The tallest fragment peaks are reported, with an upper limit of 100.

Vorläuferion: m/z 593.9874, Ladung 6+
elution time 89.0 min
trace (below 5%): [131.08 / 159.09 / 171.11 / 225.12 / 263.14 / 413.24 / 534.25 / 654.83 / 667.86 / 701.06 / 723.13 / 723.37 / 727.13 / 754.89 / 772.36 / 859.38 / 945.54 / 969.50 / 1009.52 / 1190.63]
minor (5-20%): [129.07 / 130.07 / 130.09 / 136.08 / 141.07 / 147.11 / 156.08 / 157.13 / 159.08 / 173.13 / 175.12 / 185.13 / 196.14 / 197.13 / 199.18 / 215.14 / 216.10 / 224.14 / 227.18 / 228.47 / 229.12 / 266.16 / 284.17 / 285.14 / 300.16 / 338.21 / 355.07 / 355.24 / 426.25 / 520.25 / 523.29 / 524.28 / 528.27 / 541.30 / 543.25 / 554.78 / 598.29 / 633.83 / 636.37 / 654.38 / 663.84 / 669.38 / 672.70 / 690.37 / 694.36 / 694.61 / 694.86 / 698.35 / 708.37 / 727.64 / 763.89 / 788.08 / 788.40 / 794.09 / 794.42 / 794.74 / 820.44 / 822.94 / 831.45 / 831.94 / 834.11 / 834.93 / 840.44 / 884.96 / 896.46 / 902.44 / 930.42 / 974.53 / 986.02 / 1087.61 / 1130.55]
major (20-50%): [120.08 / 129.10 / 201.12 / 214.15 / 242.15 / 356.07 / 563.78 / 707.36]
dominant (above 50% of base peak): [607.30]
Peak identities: 120.08 imm F, 129.10 y1-H2O, 130.09 y1-NH3, 131.08 internal SA-CO, 141.07 internal SA-H2O, 147.11 y1, 157.13 internal LA-CO, 159.08 internal SA, 173.13 internal LS-CO, 185.13 internal LA, 197.13 internal TL-H2O, 199.18 internal LL-CO, 201.12 internal LS, 214.15 a2, 215.14 internal TL, 224.14 b2-H2O, 225.12 b2-NH3, 227.18 internal LL, 229.12 internal DI, 242.15 b2, 266.16 y2-H2O, 284.17 y2, 285.14 internal FH, 300.16 internal LAD, 338.21 b3-NH3, 523.29 b5-H2O, 528.27 y9 2+, 541.30 b5, 543.25 internal REQE, 554.78 y10-H2O 2+, 563.78 y10 2+, 598.29 y11-H2O 2+, 607.30 y11 2+, 636.37 b6-H2O, 654.38 b6, 654.83 y12-H2O 2+, 663.84 y12 2+, 698.35 y13-H2O 2+, 707.36 y13 2+, 754.89 y14-H2O 2+, 763.89 y14 2+, 794.09 y22 3+, 794.42 y22 3+ iso1, 820.44 y15 2+, 822.94 b15-H2O 2+, 831.94 b15 2+, 884.96 y16 2+, 1190.63 y22 2+
Assignment: QLLADIIQFHPGDTLKEILSLSASREQEAAHK [0.99]
Molecular formula: C157H256N44O50; Error: -1.0 ppm; Bonds covered: 15 of 31; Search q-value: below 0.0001

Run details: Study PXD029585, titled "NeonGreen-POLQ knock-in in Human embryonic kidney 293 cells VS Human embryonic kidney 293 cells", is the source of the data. Material from Homo sapiens was analysed. Recorded for this sample: strain: HEK-293T; material: nuclear extract; extract: mNeonGreen-Trap immunoprecipitation. The proteins underwent trypsin digestion. Fragmentation: HCD; instrument: Orbitrap Exploris 480.